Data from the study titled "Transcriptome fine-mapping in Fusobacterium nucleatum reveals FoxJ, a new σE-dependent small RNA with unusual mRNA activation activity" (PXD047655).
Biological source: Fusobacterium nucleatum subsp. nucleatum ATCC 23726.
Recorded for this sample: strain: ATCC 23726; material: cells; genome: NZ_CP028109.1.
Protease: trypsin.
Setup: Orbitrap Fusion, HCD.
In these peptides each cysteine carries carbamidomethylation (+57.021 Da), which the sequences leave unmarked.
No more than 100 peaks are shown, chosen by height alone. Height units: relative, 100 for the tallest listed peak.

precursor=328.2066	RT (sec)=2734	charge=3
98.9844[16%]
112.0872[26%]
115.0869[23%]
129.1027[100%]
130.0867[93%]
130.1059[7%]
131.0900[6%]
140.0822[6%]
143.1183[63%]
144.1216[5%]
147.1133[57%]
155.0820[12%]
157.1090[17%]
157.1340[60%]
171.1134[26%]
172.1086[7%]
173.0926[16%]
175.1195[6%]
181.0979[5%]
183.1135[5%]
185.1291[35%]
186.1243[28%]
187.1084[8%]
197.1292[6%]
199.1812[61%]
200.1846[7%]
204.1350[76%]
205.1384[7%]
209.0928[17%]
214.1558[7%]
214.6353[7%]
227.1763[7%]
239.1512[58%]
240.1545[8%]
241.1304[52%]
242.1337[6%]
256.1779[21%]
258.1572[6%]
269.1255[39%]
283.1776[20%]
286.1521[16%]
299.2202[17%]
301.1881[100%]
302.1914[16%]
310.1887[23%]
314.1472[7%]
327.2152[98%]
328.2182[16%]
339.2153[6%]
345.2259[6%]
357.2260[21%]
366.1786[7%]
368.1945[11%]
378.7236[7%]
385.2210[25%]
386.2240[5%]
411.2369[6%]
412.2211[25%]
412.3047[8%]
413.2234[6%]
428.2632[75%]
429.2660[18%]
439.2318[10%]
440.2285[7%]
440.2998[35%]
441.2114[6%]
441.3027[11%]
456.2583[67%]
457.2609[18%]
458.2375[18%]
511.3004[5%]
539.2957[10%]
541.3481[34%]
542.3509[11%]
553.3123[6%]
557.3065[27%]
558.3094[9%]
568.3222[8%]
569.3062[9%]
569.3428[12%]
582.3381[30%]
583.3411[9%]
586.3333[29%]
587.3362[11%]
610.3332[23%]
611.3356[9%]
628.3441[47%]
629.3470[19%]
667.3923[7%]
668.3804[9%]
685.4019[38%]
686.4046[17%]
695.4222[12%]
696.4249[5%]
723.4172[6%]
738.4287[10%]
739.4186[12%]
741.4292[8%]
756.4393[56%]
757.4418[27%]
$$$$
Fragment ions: 147.1133: y1 +K, 204.1350: y2 +G, 301.1881: y3 +P, 586.3333: y5 +RE, 685.4019: y6 +V, 756.4393: y7 +A, 378.7236: y7²⁺, 227.1763: b2 +IL, 129.1027: y1-H2O, 130.0867: y1-NH3, 186.1243: y2-H2O, 187.1084: y2-NH3, 283.1776: y3-H2O, 412.2211: y4-H2O, 568.3222: y5-H2O, 569.3062: y5-NH3, 667.3923: y6-H2O, 668.3804: y6-NH3, 738.4287: y7-H2O, 739.4186: y7-NH3, 199.1812: a2, 327.2152: int(AVR), 385.2210: int(VRE), 440.2285: int(REPG), 440.2998: int(LAVR), 456.2583: int(AVRE), 112.0872: imm(R-NH3), 130.1059: y1-H2O+i, 131.0900: y1-NH3+i, 200.1846: a2+i, 205.1384: y2+i, 302.1914: y3+i, 328.2182: int(AVR)+i, 386.2240: int(VRE)+i, 413.2234: y4-H2O+i, 441.3027: int(LAVR)+i, 457.2609: int(AVRE)+i, 587.3362: y5+i, 686.4046: y6+i, 757.4418: y7+i
Hits:
#1 ILAVREPGK - 0.99
Calculated mass: 981.5971 Da; Mass error: +0.9 ppm; From protein: Beta-eliminating lyase (tnaA, D5RF17); Taxon: Fusobacterium nucleatum; Neutral mass: 981.598 Da